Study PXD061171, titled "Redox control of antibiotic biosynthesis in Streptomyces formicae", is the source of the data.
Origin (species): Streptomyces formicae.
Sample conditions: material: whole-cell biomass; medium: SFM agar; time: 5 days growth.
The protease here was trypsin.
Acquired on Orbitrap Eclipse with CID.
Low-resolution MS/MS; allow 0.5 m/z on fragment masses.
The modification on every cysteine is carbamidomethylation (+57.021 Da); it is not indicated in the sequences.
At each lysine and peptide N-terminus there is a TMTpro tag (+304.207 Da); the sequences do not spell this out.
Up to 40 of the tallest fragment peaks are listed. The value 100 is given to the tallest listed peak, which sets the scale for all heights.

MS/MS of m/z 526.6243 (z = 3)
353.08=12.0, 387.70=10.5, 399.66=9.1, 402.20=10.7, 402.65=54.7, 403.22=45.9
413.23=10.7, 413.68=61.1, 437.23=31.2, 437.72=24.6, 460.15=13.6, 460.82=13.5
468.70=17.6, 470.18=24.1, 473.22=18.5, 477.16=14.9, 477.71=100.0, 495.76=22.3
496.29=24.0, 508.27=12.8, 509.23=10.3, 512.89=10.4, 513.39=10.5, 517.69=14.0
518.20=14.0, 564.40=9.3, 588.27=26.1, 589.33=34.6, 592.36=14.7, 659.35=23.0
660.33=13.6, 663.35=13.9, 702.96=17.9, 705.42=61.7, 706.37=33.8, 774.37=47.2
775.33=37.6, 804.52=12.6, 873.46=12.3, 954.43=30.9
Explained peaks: 402.20 y3, 473.22 y4, 588.27 y5, 659.35 y6, 774.37 y7, 387.70 y7(2+), 873.46 y8, 437.23 y8(2+), 592.36 b2, 705.42 b3, 804.52 b4, 495.76 b6(2+), 564.40 a2, 706.37 b3+i
Call: WTLVDADAQVR
Chance of being right: 0.99
Elemental formula: C64[13C]7H113N17[15N]2O21
Calculated monoisotopic mass: 1576.8534 Da
Precursor error: -1.5 ppm
Intensity explained: 34%
Backbone bonds with an ion: 7 of 10